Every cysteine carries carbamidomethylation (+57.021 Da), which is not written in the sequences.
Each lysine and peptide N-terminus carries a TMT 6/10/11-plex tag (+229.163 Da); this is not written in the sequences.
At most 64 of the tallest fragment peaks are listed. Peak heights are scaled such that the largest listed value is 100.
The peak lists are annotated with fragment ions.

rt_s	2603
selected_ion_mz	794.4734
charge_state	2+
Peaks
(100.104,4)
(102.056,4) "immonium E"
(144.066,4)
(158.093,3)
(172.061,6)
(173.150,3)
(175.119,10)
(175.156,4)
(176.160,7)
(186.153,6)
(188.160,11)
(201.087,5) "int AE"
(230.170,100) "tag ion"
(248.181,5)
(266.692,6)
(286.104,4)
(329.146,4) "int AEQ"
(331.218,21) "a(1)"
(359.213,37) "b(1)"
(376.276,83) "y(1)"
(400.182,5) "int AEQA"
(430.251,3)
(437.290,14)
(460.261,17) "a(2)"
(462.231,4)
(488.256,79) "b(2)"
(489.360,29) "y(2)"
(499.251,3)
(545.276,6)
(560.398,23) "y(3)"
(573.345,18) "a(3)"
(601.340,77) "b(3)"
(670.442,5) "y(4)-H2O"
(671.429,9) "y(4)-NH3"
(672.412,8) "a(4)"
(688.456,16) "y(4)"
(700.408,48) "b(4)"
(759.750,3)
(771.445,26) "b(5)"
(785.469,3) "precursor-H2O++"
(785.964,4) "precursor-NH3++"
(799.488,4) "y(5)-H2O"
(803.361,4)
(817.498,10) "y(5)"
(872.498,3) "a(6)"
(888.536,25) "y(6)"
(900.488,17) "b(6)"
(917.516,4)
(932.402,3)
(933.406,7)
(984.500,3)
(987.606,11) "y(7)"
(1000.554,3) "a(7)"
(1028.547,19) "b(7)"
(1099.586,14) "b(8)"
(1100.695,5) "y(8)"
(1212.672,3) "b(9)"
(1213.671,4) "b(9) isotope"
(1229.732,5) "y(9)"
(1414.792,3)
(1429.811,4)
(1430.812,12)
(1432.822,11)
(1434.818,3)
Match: EELVAEQALK
Estimated confidence: low, 60%
Not ruled out: EELVAEQAIK - very low, 35%
Precursor neutral mass: 1586.932 Da

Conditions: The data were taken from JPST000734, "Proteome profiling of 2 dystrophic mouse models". The sample was sourced from Mus musculus. Digestion enzyme: trypsin. Run on Q Exactive, fragmented with HCD.